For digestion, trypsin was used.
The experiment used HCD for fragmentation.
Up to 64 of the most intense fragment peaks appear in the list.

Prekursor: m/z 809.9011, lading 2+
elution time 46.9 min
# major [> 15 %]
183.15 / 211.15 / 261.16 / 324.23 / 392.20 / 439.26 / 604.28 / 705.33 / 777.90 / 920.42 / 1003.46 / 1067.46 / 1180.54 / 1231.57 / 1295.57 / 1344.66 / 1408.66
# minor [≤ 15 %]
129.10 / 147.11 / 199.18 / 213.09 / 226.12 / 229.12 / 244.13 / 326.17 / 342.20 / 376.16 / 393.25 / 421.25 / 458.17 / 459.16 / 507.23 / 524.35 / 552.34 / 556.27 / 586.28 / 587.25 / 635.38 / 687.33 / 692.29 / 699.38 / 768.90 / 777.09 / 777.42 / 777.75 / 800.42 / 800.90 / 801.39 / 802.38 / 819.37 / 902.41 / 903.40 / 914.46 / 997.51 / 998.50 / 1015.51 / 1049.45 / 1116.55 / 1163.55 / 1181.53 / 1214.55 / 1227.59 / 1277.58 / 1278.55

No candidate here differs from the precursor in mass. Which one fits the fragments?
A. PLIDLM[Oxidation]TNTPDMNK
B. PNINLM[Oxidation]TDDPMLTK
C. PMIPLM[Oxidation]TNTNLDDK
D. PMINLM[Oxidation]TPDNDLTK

A, PLIDLM[Oxidation]TNTPDMNK. Totals of matched b and y ions: 20 for A, 3 for B, 8 for C and 4 for D.

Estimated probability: 99%
Matched peaks: 129.10 y1-H2O, 147.11 y1, 183.15 a2, 211.15 b2, 213.09 internal PD, 229.12 internal ID, 244.13 y2-NH3, 261.16 y2, 324.23 b3, 342.20 internal LID, 376.16 internal DLM[Oxidation], 392.20 y3, 421.25 b4-H2O, 439.26 b4, 458.17 internal PDMN, 507.23 y4, 524.35 a5, 552.34 b5, 587.25 y5-NH3, 604.28 y5, 635.38 b6-CH4SO, 699.38 b6, 705.33 y6, 777.90 precursor-CH4SO++, 800.42 b7, 800.90 precursor-H2O++, 801.39 precursor-NH3++, 819.37 y7, 902.41 y8-H2O, 903.40 y8-NH3, 920.42 y8, 997.51 b9-H2O, 998.50 b9-NH3, 1003.46 y9-CH4SO, 1015.51 b9, 1049.45 y9-H2O, 1067.46 y9, 1116.55 y10-CH4SO, 1180.54 y10, 1227.59 b11, 1231.57 y11-CH4SO, 1295.57 y11, 1344.66 y12-CH4SO, 1408.66 y12